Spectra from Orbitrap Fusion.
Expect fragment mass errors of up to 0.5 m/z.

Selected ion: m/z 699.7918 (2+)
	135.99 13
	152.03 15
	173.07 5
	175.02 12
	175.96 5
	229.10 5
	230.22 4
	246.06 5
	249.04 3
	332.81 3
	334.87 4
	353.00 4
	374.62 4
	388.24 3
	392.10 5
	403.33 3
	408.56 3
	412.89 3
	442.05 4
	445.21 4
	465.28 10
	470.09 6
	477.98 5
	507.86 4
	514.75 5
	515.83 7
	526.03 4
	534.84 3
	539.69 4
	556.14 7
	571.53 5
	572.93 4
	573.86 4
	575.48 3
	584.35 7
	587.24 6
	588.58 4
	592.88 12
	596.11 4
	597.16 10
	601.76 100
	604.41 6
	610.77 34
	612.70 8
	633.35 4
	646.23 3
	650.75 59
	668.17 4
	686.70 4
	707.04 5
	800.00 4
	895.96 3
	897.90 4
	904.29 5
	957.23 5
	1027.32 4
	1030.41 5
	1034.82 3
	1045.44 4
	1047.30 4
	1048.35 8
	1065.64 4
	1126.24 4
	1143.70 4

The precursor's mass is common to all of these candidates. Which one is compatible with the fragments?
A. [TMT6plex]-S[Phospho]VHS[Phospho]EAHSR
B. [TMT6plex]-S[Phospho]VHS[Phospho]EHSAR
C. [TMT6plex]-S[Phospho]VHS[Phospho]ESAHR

Answer: B ([TMT6plex]-S[Phospho]VHS[Phospho]EHSAR).

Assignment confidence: high, 95%
Fragment ions: 650.75 -> p-H3PO4++ | 175.02 -> y(1) | 465.28 -> b(5)++ | 1048.35 -> b(6)-H2O | 470.09 -> y(4) | 229.10 -> y(2)-NH3 | 246.06 -> y(2) | 904.29 -> y(8)-H3PO4 | 668.17 -> y(6)-H3PO4 | 633.35 -> b(3)